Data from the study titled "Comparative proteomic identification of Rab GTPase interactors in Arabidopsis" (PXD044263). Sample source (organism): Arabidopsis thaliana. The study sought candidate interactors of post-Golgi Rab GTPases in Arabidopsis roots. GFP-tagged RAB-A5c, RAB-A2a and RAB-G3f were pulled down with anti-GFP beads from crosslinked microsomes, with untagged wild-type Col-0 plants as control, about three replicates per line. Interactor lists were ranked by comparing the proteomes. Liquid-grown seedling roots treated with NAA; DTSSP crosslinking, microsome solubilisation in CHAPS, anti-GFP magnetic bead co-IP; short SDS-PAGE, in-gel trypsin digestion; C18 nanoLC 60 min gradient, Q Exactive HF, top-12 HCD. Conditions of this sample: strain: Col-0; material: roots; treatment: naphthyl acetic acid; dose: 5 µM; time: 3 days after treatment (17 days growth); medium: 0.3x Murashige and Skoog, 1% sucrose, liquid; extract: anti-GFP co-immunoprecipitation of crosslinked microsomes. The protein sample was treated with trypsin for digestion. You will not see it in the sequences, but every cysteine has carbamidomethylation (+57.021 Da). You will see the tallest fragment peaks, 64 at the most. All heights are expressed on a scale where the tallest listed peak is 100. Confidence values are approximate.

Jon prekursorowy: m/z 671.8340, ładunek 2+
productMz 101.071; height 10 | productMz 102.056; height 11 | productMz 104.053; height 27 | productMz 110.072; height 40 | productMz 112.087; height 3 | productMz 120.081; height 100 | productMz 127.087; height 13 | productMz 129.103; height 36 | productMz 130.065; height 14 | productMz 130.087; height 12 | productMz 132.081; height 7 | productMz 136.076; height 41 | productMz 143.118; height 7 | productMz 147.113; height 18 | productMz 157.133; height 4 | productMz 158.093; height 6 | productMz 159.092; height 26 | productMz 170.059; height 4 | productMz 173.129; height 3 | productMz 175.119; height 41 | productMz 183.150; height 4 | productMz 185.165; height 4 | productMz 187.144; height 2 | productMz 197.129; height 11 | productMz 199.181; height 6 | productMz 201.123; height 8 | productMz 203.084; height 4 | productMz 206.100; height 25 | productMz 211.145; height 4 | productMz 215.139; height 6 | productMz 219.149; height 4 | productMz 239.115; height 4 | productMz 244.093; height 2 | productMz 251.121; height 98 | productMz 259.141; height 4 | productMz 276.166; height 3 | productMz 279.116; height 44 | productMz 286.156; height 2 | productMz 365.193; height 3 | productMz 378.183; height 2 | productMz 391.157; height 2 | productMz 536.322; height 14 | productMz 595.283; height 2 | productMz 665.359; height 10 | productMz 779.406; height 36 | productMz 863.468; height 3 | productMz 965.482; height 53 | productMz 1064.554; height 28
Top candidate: MFVWNEFLTR (0.99)
Elemental formula: C64H91N15O15S | Share of listed intensity explained: 65% | Bond coverage: 7 of 9 | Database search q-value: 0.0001 | Precursor neutral mass: 1341.653 Da
Peaks accounted for:
imm. E 102.056
imm. M 104.053
imm. R-NH3 112.087
imm. F 120.081
y1-NH3 158.093
imm. W 159.092
y1 175.119
internal-LT-CO 187.144
internal-LT-H2O 197.129
internal-LT 215.139
internal-NE 244.093
a2 251.121
y2-NH3 259.141
y2 276.166
b2 279.116
internal-VW 286.156
b3 378.183
y4 536.322
y5 665.359
y6 779.406
y7 965.482
y8 1064.554